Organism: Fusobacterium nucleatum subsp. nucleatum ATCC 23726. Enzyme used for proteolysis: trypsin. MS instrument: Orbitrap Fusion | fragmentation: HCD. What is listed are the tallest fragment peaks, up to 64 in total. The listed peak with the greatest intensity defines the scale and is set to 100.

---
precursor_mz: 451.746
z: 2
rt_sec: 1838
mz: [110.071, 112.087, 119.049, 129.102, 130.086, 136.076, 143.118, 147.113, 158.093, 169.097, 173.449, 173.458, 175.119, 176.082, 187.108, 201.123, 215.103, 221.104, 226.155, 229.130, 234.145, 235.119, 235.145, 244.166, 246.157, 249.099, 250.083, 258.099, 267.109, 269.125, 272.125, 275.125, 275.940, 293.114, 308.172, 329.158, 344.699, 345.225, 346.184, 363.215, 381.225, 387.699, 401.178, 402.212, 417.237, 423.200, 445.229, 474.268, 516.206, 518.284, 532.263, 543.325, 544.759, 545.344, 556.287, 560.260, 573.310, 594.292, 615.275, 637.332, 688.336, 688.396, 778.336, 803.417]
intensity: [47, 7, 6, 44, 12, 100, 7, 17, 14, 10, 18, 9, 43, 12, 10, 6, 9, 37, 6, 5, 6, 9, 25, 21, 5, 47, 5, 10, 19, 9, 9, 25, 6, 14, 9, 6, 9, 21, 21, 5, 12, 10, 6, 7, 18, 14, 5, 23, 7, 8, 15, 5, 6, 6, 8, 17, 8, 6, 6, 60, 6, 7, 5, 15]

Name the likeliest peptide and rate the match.
- VDGLHHPK - 99%

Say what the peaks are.
y1+ (147.113) | y2+ (244.166) | y3+ (381.225) | y4+ (518.284) | y6+ (688.396) | y6++ (344.699) | y7+ (803.417) | y7++ (402.212) | b2+ (215.103) | b3+ (272.125) | y1-H2O+ (129.102) | y1-NH3+ (130.086) | y2-H2O+ (226.155) | y3-H2O+ (363.215) | a2+ (187.108) | immonium H (110.071)

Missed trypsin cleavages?
Zero missed sites.

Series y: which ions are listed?
y1, y2, y3, y4, y6 and y7.

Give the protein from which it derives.
arginase (cad, D5RE99), residues 61 to 68.

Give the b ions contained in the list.
b2 and b3.